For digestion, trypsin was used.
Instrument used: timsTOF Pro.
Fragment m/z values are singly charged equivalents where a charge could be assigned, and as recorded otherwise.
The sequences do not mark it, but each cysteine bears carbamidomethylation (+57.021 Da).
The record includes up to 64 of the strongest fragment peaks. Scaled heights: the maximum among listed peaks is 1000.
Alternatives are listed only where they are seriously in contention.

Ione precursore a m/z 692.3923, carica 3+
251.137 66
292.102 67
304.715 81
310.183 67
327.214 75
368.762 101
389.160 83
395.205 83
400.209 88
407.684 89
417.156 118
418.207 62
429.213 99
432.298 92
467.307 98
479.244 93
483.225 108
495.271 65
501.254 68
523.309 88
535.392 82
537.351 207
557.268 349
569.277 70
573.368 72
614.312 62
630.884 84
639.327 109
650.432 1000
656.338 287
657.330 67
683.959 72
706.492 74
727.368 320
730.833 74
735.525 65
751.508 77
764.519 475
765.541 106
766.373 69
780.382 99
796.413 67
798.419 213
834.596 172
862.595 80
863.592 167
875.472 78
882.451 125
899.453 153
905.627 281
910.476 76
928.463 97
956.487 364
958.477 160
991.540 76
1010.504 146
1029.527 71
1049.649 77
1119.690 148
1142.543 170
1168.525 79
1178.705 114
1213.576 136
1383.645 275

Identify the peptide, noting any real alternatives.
{"GRLPLLLVAN[+0.9840]AGTAAVGHTDK": "probable, 95%"}

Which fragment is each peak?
{"650.432": "b6", "956.487": "y10", "557.268": "y5", "727.368": "y7", "656.338": "y6", "798.419": "y8", "537.351": "b5", "834.596": "a8", "1142.543": "y12", "899.453": "y9", "1119.690": "b11", "1010.504": "y11-NH3", "1213.576": "y13", "483.225": "y4-NH3", "467.307": "b9++", "395.205": "internal VGHT", "862.595": "b8", "327.214": "b3", "310.183": "b3-NH3"}

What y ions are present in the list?
y5, y6, y7, y8, y9, y10, y12 and y13.

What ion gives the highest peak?
It is b6 at m/z 650.432: the first 6 residues (GRLPLL), charge 1+.

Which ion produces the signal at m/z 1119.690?
mz=1119.690; ion=b11; description=the first 11 residues (GRLPLLLVANA), charge 1+

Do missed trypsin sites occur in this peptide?
Cleavage did not occur after R2; the total is 1.